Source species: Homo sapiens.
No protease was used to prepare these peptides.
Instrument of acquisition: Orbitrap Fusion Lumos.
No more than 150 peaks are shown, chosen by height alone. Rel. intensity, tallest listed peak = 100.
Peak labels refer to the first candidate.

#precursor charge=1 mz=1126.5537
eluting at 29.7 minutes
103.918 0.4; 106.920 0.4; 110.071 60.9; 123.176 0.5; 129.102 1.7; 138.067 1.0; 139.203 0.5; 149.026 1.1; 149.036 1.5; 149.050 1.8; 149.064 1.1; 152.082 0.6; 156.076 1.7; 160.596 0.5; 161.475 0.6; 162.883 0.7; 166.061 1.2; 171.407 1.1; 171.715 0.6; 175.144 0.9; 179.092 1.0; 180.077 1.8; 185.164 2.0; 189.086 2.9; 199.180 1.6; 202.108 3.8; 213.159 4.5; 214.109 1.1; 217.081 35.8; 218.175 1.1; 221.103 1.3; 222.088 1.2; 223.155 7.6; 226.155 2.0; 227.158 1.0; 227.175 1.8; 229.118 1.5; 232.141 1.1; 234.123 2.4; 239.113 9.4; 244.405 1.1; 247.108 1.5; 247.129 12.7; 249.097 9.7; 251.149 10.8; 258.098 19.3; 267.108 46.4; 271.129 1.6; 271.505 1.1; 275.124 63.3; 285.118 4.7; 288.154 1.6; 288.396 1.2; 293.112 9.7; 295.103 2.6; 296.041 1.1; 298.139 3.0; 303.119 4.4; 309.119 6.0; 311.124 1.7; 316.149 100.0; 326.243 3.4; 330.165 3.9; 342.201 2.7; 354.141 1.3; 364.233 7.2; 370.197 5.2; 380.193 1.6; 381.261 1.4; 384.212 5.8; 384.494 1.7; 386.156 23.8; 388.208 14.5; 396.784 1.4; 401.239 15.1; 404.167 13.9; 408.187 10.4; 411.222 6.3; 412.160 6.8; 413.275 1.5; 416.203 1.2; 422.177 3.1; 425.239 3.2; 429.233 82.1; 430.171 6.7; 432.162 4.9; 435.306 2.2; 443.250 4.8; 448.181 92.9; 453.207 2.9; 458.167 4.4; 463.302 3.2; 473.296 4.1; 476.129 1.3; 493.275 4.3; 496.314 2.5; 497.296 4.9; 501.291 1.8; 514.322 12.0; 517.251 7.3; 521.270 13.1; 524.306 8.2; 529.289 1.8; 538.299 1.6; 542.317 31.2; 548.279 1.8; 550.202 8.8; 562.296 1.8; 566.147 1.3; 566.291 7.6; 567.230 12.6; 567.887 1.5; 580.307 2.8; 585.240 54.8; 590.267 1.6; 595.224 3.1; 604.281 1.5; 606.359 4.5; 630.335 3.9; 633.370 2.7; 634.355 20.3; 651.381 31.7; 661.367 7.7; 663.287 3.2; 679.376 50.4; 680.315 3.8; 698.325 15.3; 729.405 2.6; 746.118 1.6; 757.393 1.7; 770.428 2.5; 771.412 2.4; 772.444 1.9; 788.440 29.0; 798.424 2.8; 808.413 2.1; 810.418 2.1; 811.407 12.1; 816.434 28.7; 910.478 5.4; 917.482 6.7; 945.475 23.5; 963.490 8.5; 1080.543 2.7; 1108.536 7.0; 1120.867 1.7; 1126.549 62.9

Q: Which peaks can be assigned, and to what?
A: b(3) 316.149 | y(3) 448.181 | b(4) 429.233 | int(HH) 275.124 | prec 1126.549 | immonium H 110.071 | y(4) 585.240 | b(6) 679.376 | int(HE) 267.108 | b(2) 217.081 | a(6) 651.381 | b(5) 542.317 | a(7) 788.440 | b(7) 816.434 | int(HHE-H2O) 386.156 | b(8) 945.475 | y(5) 698.325 | a(4) 401.239 | int(LHH) 388.208 | int(HHE) 404.167 | int(HH-CO) 247.129 | y(4)-H2O 567.230 | y(6) 811.407 | a(5) 514.322 | int(LH) 251.149 | y(2)-H2O 293.112 | int(HE-H2O) 249.097 | int(HE-CO) 239.113 | b(5)-H2O 524.306 | b(6)-H2O 661.367 | int(LH-CO) 223.155 | int(LHHE) 517.251 | int(ILH) 364.233 | prec-H2O 1108.536 | y(3)-H2O 430.171 | a(8) 917.482 | b(4)-H2O 411.222 | y(7) 910.478 | int(VI) 213.159 | y(5)-H2O 680.315 | int(VIL) 326.243 | int(VILH) 463.302 | a(2) 189.086 | b(7)-H2O 798.424 | int(EVI) 342.201 | int(VI-CO) 185.164 | int(IL) 227.175 | int(ILHH) 501.291 | y(2) 311.124 | int(IL-CO) 199.180 | a(3) 288.154 | int(EV) 229.118

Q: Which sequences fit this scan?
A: SEVILHHEY
Confidence: 99%

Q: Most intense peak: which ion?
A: That peak, m/z 316.149, is b(3): the first 3 residues (SEV), charge 1+.

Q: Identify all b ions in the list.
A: b2, b3, b4, b5, b6, b7 and b8.

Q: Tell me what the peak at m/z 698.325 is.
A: That's y(5) at m/z 698.325, in other words the last 5 residues (LHHEY), charge 1+.

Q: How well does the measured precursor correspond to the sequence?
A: The theoretical value, m/z 1126.5527, yields a relative error of +0.8 ppm.